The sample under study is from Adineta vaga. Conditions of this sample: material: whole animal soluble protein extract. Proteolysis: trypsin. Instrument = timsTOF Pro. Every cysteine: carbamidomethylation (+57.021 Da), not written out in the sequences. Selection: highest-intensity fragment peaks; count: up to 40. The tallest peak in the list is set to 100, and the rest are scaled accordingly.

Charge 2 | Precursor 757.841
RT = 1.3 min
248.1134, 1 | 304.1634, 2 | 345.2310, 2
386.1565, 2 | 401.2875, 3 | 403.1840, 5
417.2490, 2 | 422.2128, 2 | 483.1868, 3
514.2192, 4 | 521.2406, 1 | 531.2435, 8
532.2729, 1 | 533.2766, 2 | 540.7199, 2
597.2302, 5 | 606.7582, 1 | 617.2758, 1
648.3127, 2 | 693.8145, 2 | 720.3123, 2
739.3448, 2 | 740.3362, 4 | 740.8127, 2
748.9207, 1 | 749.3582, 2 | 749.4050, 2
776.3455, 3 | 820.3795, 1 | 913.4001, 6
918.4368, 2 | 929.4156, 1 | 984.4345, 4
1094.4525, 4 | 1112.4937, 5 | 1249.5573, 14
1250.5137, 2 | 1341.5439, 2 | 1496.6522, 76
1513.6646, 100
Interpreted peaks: y(2) at 304.1634 | y(3) at 417.2490 | y(4) at 532.2729 | y(6) at 776.3455 | y(7) at 913.4001 | y(8) at 984.4345 | y(9) at 1112.4937 | y(10) at 1249.5573 | y(11)^2 at 693.8145 | b(3) at 403.1840 | b(4) at 531.2435 | b(6) at 739.3448 | b(2)-H2O at 248.1134 | b(3)-NH3 at 386.1565 | b(4)-NH3 at 514.2192 | b(9)-H2O^2 at 540.7199
Candidates:
1. QHHQAHEDDIER: confident, 99%
Modified residues: none | Monoisotopic mass: 1513.6658 Da | Explained intensity: 22% | Bonds covered: 9 of 11 | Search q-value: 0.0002 | Observed mass: 1513.667 Da